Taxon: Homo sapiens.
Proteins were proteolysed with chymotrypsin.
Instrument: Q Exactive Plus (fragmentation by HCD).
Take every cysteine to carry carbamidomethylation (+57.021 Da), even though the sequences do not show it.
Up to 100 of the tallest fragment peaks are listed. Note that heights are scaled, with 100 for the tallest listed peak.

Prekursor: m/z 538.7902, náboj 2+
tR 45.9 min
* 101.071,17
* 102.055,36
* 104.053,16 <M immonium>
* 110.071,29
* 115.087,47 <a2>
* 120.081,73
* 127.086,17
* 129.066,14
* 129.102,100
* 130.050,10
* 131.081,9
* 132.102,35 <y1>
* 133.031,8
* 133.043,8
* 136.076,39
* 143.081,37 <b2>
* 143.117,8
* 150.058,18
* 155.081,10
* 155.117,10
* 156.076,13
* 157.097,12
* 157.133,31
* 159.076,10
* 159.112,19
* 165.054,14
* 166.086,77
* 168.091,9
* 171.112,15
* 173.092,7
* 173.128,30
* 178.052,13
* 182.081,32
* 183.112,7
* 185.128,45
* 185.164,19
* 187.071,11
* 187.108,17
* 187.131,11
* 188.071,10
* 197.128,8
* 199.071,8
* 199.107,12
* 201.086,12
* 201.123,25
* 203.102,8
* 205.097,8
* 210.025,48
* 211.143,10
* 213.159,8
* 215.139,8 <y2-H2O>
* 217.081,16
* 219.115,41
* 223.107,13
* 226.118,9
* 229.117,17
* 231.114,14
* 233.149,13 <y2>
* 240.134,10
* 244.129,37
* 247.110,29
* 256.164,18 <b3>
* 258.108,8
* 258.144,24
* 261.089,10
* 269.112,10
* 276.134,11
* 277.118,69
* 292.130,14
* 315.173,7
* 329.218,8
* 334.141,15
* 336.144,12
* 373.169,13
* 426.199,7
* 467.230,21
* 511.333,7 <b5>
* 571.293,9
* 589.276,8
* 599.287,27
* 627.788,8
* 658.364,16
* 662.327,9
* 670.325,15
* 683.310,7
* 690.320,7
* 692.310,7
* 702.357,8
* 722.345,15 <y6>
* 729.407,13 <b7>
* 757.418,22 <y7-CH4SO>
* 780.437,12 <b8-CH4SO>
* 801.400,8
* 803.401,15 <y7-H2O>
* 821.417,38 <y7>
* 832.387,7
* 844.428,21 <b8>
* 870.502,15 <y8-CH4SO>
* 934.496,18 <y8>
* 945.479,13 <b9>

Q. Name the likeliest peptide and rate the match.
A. AAIVRAM(+15.99)DTL (very high)

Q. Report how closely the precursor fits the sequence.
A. The expected m/z is 538.7921, making the error -3.5 ppm.

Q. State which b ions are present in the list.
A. b2, b3, b5, b7, b8 and b9.

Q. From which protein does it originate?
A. Guanine nucleotide-binding protein G(o) subunit alpha (GNAO1, P09471), residues 82 to 91.

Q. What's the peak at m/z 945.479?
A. It is b9 at m/z 945.479: the first 9 residues (AAIVRAMDT), charge 1+.